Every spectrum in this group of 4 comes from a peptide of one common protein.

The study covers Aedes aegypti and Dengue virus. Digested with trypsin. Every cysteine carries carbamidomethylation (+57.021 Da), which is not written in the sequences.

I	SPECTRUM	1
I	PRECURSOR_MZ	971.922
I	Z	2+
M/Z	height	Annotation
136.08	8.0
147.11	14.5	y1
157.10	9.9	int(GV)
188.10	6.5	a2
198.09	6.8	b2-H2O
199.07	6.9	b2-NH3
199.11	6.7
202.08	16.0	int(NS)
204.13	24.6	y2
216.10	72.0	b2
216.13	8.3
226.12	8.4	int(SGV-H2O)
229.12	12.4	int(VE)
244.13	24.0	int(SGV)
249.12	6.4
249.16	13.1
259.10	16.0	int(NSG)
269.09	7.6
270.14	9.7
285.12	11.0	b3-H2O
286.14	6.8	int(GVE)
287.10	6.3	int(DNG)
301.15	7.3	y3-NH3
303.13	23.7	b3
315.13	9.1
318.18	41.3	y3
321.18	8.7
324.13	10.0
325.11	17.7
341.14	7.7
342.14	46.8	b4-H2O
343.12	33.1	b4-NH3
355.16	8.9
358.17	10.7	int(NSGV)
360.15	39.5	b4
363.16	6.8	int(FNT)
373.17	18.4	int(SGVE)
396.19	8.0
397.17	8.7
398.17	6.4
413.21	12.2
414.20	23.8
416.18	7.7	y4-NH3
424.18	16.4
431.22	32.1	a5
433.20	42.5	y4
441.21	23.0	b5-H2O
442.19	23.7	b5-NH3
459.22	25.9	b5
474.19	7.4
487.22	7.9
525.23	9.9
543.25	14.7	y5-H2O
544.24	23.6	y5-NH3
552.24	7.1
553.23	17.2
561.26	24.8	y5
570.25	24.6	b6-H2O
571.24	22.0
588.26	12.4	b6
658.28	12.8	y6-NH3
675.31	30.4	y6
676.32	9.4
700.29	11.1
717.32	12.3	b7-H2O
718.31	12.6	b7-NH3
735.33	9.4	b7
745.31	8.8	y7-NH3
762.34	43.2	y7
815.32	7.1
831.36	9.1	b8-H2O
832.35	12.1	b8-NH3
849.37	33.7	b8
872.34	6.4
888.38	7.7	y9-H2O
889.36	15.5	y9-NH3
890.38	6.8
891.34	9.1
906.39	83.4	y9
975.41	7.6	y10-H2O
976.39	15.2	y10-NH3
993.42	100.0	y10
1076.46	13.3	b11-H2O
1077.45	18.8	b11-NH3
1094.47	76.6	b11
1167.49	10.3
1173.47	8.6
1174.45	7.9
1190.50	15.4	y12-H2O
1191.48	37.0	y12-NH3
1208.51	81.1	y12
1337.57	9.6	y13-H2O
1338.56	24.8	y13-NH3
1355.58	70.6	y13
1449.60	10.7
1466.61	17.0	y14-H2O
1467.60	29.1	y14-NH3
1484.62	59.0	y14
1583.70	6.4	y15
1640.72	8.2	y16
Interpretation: TNSGVEFNTSGSSNQDNGK
Confidence: confident

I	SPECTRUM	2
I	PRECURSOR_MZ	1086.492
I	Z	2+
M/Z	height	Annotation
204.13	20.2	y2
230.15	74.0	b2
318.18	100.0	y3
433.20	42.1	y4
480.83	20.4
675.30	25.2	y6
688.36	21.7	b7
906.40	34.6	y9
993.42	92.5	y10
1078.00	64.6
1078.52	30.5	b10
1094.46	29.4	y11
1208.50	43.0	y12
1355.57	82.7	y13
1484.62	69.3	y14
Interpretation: TKTNSGVEFNTSGSSNQDNGK
Confidence: confident

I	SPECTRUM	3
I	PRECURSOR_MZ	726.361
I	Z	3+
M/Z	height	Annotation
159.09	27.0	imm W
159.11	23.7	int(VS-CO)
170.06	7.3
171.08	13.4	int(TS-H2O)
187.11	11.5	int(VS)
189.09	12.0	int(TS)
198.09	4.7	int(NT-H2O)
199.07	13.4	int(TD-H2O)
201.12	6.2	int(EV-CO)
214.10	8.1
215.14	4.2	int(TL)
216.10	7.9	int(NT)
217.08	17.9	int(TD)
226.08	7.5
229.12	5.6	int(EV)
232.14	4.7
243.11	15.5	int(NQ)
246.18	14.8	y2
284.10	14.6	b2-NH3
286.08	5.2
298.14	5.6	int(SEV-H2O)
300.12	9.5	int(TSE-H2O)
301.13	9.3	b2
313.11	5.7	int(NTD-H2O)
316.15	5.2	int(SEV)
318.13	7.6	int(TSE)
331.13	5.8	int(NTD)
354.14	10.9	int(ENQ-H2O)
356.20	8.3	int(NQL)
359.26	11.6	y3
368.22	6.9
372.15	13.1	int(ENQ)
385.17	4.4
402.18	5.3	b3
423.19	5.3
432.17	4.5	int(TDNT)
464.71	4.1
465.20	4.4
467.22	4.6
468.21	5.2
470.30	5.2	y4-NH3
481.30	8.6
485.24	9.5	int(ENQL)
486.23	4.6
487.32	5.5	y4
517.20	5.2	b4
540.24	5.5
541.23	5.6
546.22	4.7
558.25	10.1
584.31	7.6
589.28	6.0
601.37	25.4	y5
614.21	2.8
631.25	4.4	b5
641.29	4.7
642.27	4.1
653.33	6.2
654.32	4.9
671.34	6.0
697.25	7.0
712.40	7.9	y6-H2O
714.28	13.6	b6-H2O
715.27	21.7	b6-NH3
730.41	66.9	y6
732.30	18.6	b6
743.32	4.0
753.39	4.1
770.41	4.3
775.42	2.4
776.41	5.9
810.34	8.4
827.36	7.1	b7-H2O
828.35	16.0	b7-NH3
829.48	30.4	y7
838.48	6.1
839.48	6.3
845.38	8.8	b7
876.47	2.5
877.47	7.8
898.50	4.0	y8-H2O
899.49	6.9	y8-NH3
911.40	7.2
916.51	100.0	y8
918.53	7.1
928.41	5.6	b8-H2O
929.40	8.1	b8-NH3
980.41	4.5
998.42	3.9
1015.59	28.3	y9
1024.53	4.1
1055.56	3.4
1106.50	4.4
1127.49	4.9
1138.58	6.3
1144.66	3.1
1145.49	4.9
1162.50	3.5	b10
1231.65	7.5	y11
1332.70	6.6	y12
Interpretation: WNTDNTLTSEVSVENQLVK
Confidence: confident

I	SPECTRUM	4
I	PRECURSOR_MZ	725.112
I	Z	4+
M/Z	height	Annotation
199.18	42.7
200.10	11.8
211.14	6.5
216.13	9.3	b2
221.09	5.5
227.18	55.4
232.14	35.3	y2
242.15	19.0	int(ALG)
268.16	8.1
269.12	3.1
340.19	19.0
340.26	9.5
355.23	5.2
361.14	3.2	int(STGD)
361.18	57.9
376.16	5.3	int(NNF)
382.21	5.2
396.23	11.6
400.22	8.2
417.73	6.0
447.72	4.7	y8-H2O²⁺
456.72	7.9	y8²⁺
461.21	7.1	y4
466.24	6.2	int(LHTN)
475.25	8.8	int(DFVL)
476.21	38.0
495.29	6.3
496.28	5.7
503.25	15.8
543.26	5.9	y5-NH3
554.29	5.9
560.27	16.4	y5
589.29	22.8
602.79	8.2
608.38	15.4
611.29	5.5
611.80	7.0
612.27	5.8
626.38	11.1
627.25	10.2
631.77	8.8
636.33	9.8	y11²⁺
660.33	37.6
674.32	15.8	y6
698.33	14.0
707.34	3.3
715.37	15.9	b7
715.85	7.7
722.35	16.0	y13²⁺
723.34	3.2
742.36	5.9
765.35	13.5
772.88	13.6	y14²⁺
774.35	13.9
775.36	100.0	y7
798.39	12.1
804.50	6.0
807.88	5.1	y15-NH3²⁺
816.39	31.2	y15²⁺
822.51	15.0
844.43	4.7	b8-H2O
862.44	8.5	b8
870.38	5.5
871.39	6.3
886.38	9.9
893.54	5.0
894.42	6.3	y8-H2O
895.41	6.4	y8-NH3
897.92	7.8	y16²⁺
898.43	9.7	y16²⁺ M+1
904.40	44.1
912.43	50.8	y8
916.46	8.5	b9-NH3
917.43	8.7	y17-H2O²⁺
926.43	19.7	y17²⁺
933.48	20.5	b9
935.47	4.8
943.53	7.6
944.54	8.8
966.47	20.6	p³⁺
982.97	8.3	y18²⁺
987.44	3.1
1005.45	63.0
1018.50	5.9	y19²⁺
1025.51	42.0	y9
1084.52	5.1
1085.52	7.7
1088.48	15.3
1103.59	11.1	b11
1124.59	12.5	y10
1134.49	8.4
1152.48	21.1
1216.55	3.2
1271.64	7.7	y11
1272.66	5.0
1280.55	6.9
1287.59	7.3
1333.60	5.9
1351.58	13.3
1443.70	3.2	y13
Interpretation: SKVTANNFALGYSTGDFVLHTNVNDGR
Confidence: confident

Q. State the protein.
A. AAEL001872-PA (AaeL_AAEL001872, Q17K02, Aedes aegypti).

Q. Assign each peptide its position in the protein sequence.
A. TKTNSGVEFNTSGSSNQDNGK (32-52), TNSGVEFNTSGSSNQDNGK (34-52), WNTDNTLTSEVSVENQLVK (74-92), SKVTANNFALGYSTGDFVLHTNVNDGR (161-187).

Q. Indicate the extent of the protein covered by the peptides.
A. The peptides cover 67 of the 282 residues, i.e. 24%.